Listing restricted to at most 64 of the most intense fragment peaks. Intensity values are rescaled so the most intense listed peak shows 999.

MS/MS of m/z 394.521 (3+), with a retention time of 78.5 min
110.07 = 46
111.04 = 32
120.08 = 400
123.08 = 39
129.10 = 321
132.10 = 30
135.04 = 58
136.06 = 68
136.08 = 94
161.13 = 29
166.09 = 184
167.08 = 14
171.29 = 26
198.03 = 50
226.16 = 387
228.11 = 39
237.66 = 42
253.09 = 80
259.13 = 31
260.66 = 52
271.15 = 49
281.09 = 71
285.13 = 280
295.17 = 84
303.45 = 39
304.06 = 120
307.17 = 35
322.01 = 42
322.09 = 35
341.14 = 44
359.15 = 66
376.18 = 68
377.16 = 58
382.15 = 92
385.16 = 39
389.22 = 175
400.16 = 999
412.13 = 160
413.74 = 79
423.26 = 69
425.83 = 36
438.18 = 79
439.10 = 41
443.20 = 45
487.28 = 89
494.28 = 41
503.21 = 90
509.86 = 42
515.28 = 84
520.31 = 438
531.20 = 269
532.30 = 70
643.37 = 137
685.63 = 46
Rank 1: FHDMMPKYL (99%)
Explained intensity: 58%; Bond coverage: 7 of 8; Protein match: Endoplasmin (HSP90B1, P14625); Location: 422-430; Protein's organism: Homo sapiens; Observed mass: 1180.541 Da; Order not shown by the fragments: F1-H2
Peak labels: 400.16: b3, 520.31: y4, 120.08: immonium F, 226.16: internal PK, 285.13: b2, 531.20: b4, 389.22: internal PKY, 136.08: immonium Y, 382.15: b3-H2O, 503.21: a4, 295.17: y2, 253.09: internal HD, 423.26: y3, 260.66: y4 2+, 110.07: immonium H, 132.10: y1

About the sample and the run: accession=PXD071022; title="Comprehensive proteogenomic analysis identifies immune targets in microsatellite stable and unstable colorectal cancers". Biological source: Homo sapiens. Experimental condition: material: primary tumor tissue (colon); clinical group: colorectal adenocarcinoma; extract: HLA class I peptides (W6/32 immunoprecipitation). Data were acquired on peptides that had not been treated with a protease. Instrument | Orbitrap Ascend.